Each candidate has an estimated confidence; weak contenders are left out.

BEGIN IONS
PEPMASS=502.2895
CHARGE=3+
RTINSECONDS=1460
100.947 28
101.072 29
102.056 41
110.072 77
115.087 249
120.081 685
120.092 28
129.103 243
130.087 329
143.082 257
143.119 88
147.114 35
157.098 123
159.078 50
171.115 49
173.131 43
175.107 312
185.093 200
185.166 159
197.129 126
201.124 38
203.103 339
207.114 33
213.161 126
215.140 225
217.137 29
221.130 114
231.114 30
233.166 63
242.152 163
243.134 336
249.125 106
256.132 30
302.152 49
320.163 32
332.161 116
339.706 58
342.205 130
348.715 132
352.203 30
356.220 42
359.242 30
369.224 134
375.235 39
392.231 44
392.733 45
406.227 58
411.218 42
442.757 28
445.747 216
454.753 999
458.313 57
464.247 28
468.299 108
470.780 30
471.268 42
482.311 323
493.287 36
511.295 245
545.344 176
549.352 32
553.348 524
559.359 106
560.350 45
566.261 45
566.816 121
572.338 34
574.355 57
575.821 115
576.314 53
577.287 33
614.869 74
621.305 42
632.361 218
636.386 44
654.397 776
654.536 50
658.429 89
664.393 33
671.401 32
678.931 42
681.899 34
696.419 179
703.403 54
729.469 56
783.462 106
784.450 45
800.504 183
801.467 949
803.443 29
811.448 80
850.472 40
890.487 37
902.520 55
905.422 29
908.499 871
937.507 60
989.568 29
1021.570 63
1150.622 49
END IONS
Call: AAVLEIPDHTVAIR, 99%
Modifications: none; Molecular formula: C67H113N19O20; Monoisotopic mass: 1503.8409 Da; Bonds covered: 10 of 13; Source protein: Acetate kinase (ackA, A0A8S0Y446); Location: 52-65
Fragment ions: 454.753 = y8^2, 908.499 = y8, 143.082 = b2, 115.087 = a2, 511.295 = y9^2, 632.361 = y11^2, 445.747 = y8-H2O^2, 696.419 = y6, 242.152 = b3, 348.715 = y6^2, 342.205 = internal VLE, 566.816 = y10-H2O^2, 575.821 = y10^2, 559.359 = y5, 811.448 = y7, 110.072 = imm. H, 339.706 = y6-H2O^2, 406.227 = y7^2, 458.313 = y4, 1150.622 = y10, 621.305 = internal PDHTVA, 356.220 = internal LEI, 102.056 = imm. E, 890.487 = y8-H2O, 681.899 = y12^2, 359.242 = y3

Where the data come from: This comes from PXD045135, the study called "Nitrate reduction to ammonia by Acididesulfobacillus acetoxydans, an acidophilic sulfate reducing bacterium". The material is from Acididesulfobacillus acetoxydans. The sample: strain: DSM 29876; material: cells; medium: anoxic basal medium with glycerol and yeast extract; time: mid-exponential phase; treatment: nitrate as electron acceptor (20 mM nitrate). Proteolysis: trypsin. MS2 spectra: HCD, acquired on Orbitrap Exploris 480.